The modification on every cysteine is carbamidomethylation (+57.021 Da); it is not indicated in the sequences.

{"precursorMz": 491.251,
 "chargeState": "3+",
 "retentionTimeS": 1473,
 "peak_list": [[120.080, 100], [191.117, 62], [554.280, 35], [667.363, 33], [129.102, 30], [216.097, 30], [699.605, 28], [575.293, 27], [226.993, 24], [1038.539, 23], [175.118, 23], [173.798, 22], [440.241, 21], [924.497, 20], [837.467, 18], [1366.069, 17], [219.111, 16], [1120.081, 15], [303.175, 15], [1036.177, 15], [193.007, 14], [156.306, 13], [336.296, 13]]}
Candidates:
- AFSQNSGLINHQR, 99%
PTMs: none | Cleavages seen: 9 of 12 | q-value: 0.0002 | Species: Homo sapiens | Precursor neutral mass: 1470.731 Da | Stretches of unproven order: A1-F2, S3-Q4, G7-L8
Fragment assignments:
* 120.080 = F immonium
* 175.118 = y1
* 191.117 = a2
* 216.097 = internal SQ
* 219.111 = b2
* 303.175 = y2
* 440.241 = y3
* 554.280 = y4
* 575.293 = y10-NH3^2+
* 667.363 = y5
* 837.467 = y7
* 924.497 = y8
* 1038.539 = y9

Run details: The material is from Homo sapiens. Conditions of this sample: treatment: bait: KAT6A-TIF2 fusion. The proteins underwent trypsin digestion. The instrument was Orbitrap Exploris 480, and the fragmentation method was HCD.